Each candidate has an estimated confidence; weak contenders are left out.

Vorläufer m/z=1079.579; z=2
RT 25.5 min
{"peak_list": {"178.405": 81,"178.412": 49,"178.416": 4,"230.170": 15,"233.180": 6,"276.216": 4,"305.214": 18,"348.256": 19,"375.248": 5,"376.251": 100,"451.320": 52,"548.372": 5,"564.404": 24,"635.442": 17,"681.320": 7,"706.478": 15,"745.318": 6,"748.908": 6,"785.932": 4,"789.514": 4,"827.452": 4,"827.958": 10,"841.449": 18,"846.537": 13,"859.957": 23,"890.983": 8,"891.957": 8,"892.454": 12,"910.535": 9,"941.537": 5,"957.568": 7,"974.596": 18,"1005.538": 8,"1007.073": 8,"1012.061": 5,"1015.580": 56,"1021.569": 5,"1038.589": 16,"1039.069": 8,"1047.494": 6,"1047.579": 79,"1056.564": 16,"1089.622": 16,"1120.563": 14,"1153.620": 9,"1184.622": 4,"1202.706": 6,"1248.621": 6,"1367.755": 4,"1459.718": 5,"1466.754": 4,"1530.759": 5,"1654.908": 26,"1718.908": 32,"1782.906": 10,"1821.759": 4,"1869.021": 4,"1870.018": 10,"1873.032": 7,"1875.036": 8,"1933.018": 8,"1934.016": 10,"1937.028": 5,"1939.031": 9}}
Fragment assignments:
- y1 +K(tmtpro), 451.320
- y2 +L, 564.404
- y3 +A, 635.442
- y4 +A, 706.478
- y6 +GM(ox), 910.535
- y7 +Q, 1038.589
- y8 +D, 1153.620
- y10 +TI, 1367.755
- y14, 1782.906
- y14++, 891.957
- b1 +(tmtpro)-A, 376.251
- b6, 892.454
- b7 +I, 1005.538
- b8 +D, 1120.563
- b9 +Q, 1248.621
- y5-CH4SO, 789.514
- y6-CH4SO, 846.537
- y7-CH4SO, 974.596
- y7-NH3, 1021.569
- y8-CH4SO, 1089.622
- y9-CH4SO, 1202.706
- y14-CH4SO, 1718.908
- y14-CH4SO++, 859.957
- b7-CH4SO, 941.537
- b8-CH4SO, 1056.564
- b9-CH4SO, 1184.622
- b12-CH4SO, 1459.718
- b13-CH4SO, 1530.759
- a1, 348.256
- p-CH4SO++, 1047.579
- intact tag, 305.214
Proposed peptide: (tmtpro)-APGM(ox)NTIDQGM(ox)AALK(tmtpro)
Match probability: 99%
Molecular formula: C79[13C]14H158N20[15N]4O29S2 | Calculated monoisotopic mass: 2157.1419 Da | Explained intensity: 58% | Bond coverage: 10 of 14 | Species: Homo sapiens | Order taken from the database: P2-N5, G10-M11

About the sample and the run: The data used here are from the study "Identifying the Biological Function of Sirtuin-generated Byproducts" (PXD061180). Sampled organism(s): Homo sapiens. Sample details: strain: HCT116; material: cell lysate; extract: soluble fraction after 48-58 °C heat gradient; multiplexed treatments: water control, O-acetyl-ADP-ribose, ADP-ribose, nicotinamide, NAD, AMP (1 mM each). Enzyme: trypsin. How were the spectra acquired? On Orbitrap Fusion Lumos, using HCD.